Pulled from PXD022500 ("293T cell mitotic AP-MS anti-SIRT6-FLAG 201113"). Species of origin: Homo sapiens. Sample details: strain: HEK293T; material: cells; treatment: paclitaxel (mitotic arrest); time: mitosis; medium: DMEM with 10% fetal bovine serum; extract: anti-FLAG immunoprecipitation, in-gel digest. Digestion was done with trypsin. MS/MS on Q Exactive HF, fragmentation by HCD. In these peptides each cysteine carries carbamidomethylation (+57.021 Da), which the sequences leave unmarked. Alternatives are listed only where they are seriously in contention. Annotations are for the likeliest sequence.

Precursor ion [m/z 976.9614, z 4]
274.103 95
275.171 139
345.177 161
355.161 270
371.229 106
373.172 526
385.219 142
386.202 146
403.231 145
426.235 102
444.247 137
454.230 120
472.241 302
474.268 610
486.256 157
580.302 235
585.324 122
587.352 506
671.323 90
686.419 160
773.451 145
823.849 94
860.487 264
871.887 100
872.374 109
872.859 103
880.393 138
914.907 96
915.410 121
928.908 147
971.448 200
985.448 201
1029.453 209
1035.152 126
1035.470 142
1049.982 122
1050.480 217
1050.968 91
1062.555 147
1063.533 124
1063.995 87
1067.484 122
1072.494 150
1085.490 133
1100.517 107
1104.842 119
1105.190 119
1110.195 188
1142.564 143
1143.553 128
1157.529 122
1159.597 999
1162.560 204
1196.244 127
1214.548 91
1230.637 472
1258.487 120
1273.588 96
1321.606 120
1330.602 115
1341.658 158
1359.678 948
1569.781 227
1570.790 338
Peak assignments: no ion series assigned
Matches: unknown